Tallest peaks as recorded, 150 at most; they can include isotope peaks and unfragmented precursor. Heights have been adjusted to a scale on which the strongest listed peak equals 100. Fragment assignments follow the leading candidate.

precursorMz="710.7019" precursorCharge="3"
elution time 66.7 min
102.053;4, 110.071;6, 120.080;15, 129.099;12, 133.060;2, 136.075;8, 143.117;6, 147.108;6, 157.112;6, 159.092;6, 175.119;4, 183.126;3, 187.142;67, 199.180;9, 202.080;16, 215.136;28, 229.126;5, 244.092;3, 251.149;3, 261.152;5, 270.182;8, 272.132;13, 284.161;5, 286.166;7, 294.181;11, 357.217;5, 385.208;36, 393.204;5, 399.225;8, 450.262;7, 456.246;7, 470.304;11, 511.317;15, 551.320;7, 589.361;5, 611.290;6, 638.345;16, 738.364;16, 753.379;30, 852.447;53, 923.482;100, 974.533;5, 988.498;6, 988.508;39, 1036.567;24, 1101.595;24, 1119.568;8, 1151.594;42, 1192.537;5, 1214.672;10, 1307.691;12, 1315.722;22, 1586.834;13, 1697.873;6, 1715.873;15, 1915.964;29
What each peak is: 175.12 y1, 738.36 y6, 988.51 y8, 1101.60 y9, 1214.67 y10, 1315.72 y11, 1586.83 y14, 1715.87 y15, 1915.96 y17, 215.14 b2, 1697.87 y15-H2O, 187.14 a2, 102.05 imm E, 110.07 imm H
First choice: TLAEEGDVTLLHLTMLSMR - 0.99
Formula: C91H156N24O30S2
Precursor error: -1.0 ppm
Backbone bonds with an ion: 9 of 18
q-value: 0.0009
Precursor neutral mass: 2129.084 Da
Residues the ladder does not order: T1-L2, A3-E4, G6-V8, H12-L13, T14-M18
Probably co-isolated: LGVDIAVDSTGVFK, 2+, precursor 710.89. Ions: 270.18 b3, 294.18 y2, 385.21 b4, 551.32 y5, 753.38 y7, 852.45 y8, 923.48 y9, 1036.57 y10, 1151.59 y11, 1307.69 y13

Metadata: Protease for the digest: trypsin.